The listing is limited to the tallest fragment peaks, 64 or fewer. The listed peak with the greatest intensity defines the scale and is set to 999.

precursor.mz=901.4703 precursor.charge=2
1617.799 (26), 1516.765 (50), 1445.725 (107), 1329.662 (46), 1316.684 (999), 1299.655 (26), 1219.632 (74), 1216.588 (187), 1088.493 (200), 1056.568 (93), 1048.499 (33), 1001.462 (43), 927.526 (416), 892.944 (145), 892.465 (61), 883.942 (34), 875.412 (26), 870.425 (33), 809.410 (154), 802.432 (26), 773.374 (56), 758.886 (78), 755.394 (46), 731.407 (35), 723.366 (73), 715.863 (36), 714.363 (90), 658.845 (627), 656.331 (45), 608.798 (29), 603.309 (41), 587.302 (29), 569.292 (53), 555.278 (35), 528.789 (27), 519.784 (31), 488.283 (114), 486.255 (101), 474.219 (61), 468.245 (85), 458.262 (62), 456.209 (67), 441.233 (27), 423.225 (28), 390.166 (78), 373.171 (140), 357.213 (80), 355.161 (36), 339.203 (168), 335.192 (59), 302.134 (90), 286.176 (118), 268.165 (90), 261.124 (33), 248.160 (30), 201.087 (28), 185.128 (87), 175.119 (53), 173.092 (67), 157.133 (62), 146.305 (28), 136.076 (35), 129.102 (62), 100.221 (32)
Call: ALTAEPYEPVKDLAER
Probability: 99%
Not ruled out: none
Modified residues: none; Elemental formula: C80H128N20O27; Monoisotopic mass: 1800.9258 Da; Error: +0.1 ppm; Intensity explained: 71%; Protein: Putative lipoprotein (Amuc_2001, B2UP41); Residues: 147-162; Measured neutral mass: 1800.926 Da
Identified fragments:
- y1, 175.119
- y4, 488.283
- y5, 603.309
- y6, 731.407
- y8, 927.526
- y9, 1056.568
- y9++, 528.789
- y10, 1219.632
- y11, 1316.684
- y11++, 658.845
- y12, 1445.725
- y12++, 723.366
- y13, 1516.765
- y13++, 758.886
- y14, 1617.799
- y14++, 809.410
- b2, 185.128
- b3, 286.176
- b4, 357.213
- b5, 486.255
- b8, 875.412
- y9-H2O++, 519.784
- y11-NH3, 1299.655
- b3-H2O, 268.165
- b4-H2O, 339.203
- b5-H2O, 468.245
- a2, 157.133
- a5, 458.262
- parent-H2O++, 892.465
- internal TA, 173.092
- internal AE, 201.087
- internal PY, 261.124
- internal TAE, 302.134
- internal EPY, 390.166
- Imm-Y, 136.076
Looks chimeric with: SGIDTIKSMDVTGYSTK [z=2] - y2 248.160, y3 335.192, b4 373.171, b5 474.219, y5 555.278, b6 587.302, y7 755.394, b8 802.432, y8 870.425, y9 1001.462, b10 1048.499, y10 1088.493, y11 1216.588

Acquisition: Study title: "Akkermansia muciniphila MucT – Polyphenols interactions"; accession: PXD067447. Derived from Akkermansia muciniphila ATCC BAA-835. The sample: strain: MucT (ATCC BAA-835); material: cells; medium: basal medium; treatment: vehicle control; time: 21 h. Proteolytic enzyme: trypsin. Instrument used: Orbitrap Exploris 480. Fragmentation used: HCD.